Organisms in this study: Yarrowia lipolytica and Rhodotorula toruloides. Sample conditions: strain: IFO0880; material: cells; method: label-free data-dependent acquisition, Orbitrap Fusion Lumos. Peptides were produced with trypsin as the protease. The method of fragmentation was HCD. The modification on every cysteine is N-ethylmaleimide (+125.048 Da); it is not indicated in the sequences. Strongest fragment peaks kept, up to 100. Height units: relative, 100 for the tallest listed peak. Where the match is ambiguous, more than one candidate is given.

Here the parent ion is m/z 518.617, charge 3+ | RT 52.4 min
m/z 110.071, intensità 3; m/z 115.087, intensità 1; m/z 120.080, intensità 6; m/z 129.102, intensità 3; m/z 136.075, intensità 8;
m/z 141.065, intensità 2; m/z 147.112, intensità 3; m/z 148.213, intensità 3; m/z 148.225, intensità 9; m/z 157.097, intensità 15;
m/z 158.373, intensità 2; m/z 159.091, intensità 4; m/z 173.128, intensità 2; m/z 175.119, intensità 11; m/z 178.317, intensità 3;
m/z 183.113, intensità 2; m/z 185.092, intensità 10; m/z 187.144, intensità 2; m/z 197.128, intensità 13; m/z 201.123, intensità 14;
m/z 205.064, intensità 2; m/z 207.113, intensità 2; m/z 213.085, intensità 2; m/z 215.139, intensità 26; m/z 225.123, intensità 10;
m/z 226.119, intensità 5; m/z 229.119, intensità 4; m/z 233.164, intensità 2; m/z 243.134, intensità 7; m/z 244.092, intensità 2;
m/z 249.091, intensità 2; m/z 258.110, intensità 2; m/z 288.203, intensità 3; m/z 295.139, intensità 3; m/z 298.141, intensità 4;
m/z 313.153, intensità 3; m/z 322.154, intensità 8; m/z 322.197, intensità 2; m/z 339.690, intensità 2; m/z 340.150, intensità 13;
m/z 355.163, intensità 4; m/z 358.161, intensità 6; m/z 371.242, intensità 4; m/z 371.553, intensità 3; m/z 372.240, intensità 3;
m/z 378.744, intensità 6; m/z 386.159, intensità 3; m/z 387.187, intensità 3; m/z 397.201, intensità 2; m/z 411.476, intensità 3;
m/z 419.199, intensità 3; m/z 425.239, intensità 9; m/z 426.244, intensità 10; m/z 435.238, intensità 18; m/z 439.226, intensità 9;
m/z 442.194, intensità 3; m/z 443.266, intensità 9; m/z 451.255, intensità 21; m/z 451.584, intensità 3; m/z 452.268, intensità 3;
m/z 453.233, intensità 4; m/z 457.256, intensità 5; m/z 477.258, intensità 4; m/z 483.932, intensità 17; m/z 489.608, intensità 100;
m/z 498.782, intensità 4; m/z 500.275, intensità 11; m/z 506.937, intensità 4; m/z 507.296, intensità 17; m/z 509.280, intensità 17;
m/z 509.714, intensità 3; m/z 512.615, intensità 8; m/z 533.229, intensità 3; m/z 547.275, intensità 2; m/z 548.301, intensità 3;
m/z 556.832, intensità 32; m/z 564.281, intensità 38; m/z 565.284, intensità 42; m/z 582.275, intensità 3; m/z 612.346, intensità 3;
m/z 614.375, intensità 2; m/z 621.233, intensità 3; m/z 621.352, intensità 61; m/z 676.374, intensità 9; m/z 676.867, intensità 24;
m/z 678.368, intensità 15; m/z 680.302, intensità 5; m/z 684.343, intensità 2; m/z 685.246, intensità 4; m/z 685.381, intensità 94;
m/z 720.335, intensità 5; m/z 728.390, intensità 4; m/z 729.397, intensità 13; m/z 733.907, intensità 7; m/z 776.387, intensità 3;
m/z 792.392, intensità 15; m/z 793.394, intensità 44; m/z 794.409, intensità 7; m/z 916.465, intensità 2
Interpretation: SPQEVQELQALRR
Match confidence: confident, 99%
Other possibilities: none close
Mods: none | Monoisotopic mass: 1552.8322 Da | Matched intensity: 44% | Bonds covered: 8 of 12 | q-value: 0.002 | Termini: one end was not made by the enzyme
Marked peaks:
m/z 157.097: a(2)
m/z 175.119: y(1)
m/z 185.092: b(2)
m/z 295.139: b(3)-H2O
m/z 313.153: b(3)
m/z 355.163: int PQE
m/z 378.744: y(6) 2+
m/z 442.194: b(4)
m/z 443.266: y(7) 2+
m/z 457.256: y(11) 3+
m/z 489.608: y(12) 3+
m/z 498.782: y(8)-NH3 2+
m/z 507.296: y(8) 2+
m/z 512.615: precursor-H2O 3+
m/z 556.832: y(9) 2+
m/z 612.346: y(10)-H2O 2+
m/z 621.352: y(10) 2+
m/z 676.374: y(11)-H2O 2+
m/z 676.867: y(11)-NH3 2+
m/z 685.381: y(11) 2+
m/z 733.907: y(12) 2+